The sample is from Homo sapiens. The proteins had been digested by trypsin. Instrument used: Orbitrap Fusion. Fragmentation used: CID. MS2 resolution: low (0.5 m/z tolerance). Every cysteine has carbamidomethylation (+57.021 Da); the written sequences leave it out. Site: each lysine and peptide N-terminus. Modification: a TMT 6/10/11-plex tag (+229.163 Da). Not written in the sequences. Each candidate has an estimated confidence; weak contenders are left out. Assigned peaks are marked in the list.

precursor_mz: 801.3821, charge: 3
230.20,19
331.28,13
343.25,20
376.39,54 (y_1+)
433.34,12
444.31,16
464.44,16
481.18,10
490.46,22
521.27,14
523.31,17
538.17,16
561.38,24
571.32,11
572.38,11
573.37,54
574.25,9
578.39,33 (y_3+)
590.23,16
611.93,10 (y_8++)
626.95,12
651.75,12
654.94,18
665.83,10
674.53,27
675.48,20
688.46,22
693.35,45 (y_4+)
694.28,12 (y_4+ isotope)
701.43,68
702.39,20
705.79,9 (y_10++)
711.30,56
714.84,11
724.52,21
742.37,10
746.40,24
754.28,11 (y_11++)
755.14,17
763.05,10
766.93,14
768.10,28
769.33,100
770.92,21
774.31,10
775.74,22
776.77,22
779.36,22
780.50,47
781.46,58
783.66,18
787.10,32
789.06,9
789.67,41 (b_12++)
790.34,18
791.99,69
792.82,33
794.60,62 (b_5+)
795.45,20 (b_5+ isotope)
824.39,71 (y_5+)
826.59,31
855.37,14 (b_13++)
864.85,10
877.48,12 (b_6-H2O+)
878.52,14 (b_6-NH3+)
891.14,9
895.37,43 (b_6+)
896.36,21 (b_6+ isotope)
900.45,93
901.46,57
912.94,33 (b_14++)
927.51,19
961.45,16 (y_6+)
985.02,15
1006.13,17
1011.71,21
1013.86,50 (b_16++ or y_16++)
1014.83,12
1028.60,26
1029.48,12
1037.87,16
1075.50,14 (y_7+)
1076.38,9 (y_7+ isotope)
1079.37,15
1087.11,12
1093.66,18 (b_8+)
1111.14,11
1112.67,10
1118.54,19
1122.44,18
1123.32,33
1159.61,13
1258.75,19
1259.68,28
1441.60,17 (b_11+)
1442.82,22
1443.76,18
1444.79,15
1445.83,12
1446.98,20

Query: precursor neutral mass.
By the relation M = (m/z − 1.00728) × 3, M is 2401.124 Da.

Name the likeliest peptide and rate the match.
FTNSDTPTSFNHMDSDK, very high

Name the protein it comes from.
Torsin-1A-interacting protein 2 (TOR1AIP2, Q8NFQ8), residues 426 to 442.